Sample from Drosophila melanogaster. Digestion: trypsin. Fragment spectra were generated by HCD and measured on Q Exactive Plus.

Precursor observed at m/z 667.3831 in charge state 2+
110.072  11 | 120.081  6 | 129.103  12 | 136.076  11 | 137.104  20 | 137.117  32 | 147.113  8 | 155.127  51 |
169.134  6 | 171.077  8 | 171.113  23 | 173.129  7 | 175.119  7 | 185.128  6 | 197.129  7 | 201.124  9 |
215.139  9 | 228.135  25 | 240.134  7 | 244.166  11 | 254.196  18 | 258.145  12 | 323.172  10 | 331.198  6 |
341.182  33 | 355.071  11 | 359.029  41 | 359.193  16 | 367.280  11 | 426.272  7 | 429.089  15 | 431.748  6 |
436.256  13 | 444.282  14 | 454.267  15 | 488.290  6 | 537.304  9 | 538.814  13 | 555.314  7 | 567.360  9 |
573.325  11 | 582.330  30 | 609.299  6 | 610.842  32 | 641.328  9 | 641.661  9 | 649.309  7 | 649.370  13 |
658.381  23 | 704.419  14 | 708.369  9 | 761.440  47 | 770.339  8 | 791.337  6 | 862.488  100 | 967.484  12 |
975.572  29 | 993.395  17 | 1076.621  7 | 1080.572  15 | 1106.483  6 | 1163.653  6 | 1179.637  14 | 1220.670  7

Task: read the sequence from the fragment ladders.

With m/z 667.3831 and charge 2+, the precursor has a neutral mass of 1332.752 Da.

For the y series, read from the C-terminus and start from water plus a proton (19.018):
y1 155.127: +136.109 = K(+8.01)
y2 254.196: +99.069 = V
y3 367.280: +113.084 = L/I
y5 567.360: +200.080 = a gap that could be A + E
y6 704.419: +137.059 = H
y7 761.440: +57.021 = G
y8 862.488: +101.048 = T
y9 975.572: +113.084 = L/I
y10 1076.621: +101.049 = T
y11 1163.653: +87.032 = S
y12 1220.670: +57.017 = G
Remainder from the last y ion to MH+: 113.09 = L/I

b ions: N-terminus first, starting mass one proton (1.007):
b2 171.113: +170.106 = a gap that could be A + V, or G + L/I
b3 258.145: +87.032 = S
b4 359.193: +101.048 = T
b6 573.325: +214.132 = a gap that could be L/I + T
b(n) 967.484: +394.159 = a gap, left open
b(n) 1080.572: +113.088 = L/I
b(n) 1179.637: +99.065 = V
From the final b ion to the full peptide (MH+, water subtracted): 136.11 = K(+8.01)

Sequence with mass gaps: LGSTLTGH<gap 200.080>LVK[+8.0142]. L is written for L/I.

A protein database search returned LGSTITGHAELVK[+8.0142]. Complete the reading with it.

AE accounts for the 200.080 gap (calc. 200.080).
The peptide's calculated mass is 1332.749 Da.

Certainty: 0.99
Marked peaks: y1 155.127 | y2 254.196 | y3 367.280 | y5 567.360 | y6 704.419 | y7 761.440 | y8 862.488 | y8++ 431.748 | y9 975.572 | y9++ 488.290 | y10 1076.621 | y10++ 538.814 | y11 1163.653 | y11++ 582.330 | y12 1220.670 | y12++ 610.842 | b2 171.113 | b3 258.145 | b4 359.193 | b6 573.325 | b10 967.484 | b11 1080.572 | b12 1179.637 | y1-H2O 137.117 | b3-H2O 240.134 | b4-H2O 341.182 | b5-H2O 454.267 | b6-H2O 555.314 | a4 331.198 | prec-H2O++ 658.381 | internal-TI-H2O 197.129 | internal-TI 215.139 | immonium H 110.072